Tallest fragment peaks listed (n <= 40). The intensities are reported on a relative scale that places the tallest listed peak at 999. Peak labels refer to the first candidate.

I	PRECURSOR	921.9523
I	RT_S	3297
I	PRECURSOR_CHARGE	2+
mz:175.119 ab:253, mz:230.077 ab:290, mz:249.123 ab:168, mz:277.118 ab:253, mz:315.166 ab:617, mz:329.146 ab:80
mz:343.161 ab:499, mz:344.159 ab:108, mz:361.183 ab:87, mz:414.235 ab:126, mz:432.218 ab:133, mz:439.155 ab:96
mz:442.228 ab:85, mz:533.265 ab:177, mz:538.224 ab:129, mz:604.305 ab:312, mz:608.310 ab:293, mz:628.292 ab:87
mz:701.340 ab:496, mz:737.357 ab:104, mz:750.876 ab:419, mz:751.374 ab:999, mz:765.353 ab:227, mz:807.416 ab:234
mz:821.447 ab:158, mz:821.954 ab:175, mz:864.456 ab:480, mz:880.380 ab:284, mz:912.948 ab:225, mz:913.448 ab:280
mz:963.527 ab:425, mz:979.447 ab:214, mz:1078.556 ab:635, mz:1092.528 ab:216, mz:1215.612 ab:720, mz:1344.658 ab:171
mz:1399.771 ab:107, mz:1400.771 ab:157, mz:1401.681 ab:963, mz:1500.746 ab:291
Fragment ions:
ion	m/z
y1	175.119
b3	230.077
a4	315.166
b4	343.161
y3-NH3	344.159
y3	361.183
a5	414.235
y4	432.218
internal GEHD	439.155
b5	442.228
y5	533.265
y6	604.305
y11²⁺	608.310
b7	628.292
y13²⁺	701.340
a8	737.357
y14²⁺	750.876
y7	751.374
b8	765.353
y15²⁺	807.416
y8	864.456
b9	880.380
precursor-H2O²⁺	912.948
precursor-NH3²⁺	913.448
y9	963.527
b10	979.447
y10	1078.556
b11	1092.528
y11	1215.612
y12	1344.658
y13	1401.681
y14	1500.746
Top hit: GGDIVGEHDVIFATAGER, 0.99
Formula: C79H123N23O28
Explained intensity: 90%
Cleavages seen: 14 of 17
Precursor neutral mass: 1841.890 Da

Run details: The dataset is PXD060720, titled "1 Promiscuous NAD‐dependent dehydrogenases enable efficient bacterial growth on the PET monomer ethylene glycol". organism=Paracoccus denitrificans SD1. The study asks which enzymes let Paracoccus denitrificans grow on the PET monomer ethylene glycol. Label-free whole-cell proteomics compared cells grown on ethylene glycol with cells grown on glyoxylate, and also profiled laboratory-evolved strains grown on ethylene glycol. Cell pellets lysed in detergent with heat and sonication, reduced (TCEP), alkylated (iodoacetamide), SP3 cleanup and tryptic digest, C18 desalting; nanoLC C18 reversed-phase, Orbitrap, data-independent acquisition. The sample: material: cells. Digestion protease: trypsin. The peptide ions were fragmented by HCD; the mass spectrometer was Orbitrap Exploris 480.